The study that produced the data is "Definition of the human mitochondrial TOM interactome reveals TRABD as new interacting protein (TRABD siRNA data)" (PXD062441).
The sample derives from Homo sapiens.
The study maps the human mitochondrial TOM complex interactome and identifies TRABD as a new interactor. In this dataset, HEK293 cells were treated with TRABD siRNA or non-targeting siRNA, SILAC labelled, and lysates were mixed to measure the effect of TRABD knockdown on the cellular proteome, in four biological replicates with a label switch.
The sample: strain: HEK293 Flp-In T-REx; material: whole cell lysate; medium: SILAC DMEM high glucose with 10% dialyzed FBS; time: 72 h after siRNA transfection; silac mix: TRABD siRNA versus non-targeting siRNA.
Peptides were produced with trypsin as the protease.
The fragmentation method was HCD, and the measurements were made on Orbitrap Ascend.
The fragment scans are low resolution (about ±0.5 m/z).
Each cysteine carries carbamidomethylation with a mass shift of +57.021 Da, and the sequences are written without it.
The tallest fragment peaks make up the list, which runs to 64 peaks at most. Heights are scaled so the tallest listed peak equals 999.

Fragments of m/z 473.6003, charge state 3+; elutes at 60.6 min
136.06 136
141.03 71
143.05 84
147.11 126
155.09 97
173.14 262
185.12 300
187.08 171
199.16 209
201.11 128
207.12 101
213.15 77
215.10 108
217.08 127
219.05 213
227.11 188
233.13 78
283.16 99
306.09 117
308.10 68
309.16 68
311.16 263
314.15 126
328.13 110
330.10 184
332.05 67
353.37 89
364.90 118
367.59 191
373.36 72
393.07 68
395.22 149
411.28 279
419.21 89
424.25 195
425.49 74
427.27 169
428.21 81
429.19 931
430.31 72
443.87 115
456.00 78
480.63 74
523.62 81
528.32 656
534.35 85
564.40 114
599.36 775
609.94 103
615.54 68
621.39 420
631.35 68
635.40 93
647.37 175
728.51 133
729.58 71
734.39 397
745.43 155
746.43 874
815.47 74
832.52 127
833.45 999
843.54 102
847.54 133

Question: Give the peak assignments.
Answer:
ion	m/z
y1 +R[+10.0083]	185.12
y2 +E	314.15
y3 +L	427.27
y4 +H	564.40
y5 +G	621.39
y5^2+	311.16
y6 +I	734.39
y7 +L	847.54
y7^2+	424.25
y9-H2O^2+	528.32
b2-H2O	227.11
b3-H2O	328.13
b8-H2O^2+	419.21
a2	217.08

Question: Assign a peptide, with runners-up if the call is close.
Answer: EDTLLLIGHLER[+10.0083] (0.99)

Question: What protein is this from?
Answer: Nuclear pore complex protein Nup205 (NUP205, Q92621), residues 244 to 255.

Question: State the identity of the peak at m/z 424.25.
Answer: The peak at m/z 424.25 belongs to y7^2+, i.e. the last 7 residues (LIGHLER), charge 2+.

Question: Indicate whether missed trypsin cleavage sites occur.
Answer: None.